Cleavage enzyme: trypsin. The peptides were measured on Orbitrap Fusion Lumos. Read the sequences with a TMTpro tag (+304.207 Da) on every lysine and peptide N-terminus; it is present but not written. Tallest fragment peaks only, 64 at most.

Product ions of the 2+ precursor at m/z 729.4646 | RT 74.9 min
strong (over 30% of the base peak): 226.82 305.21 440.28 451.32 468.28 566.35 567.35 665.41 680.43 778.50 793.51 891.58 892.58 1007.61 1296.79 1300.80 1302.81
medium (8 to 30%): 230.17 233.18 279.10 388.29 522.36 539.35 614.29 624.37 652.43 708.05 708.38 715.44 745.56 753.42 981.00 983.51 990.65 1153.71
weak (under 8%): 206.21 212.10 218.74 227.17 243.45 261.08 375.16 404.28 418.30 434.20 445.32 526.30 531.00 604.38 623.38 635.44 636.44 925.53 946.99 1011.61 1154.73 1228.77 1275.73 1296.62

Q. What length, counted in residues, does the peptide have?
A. Peptide length = 7 residues.

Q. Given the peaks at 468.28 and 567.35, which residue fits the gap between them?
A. The spacing of 99.07 matches valine (V), whose residue mass is 99.07.

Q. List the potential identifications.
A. YVILVDK (confident, 99%)

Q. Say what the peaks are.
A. 227.17 -> int(IL); 305.21 -> intact tag; 440.28 -> a1; 451.32 -> y1; 468.28 -> b1; 539.35 -> a2; 566.35 -> y2; 567.35 -> b2; 652.43 -> a3; 665.41 -> y3; 680.43 -> b3; 778.50 -> y4; 793.51 -> b4; 891.58 -> y5; 892.58 -> b5; 990.65 -> y6; 1007.61 -> b6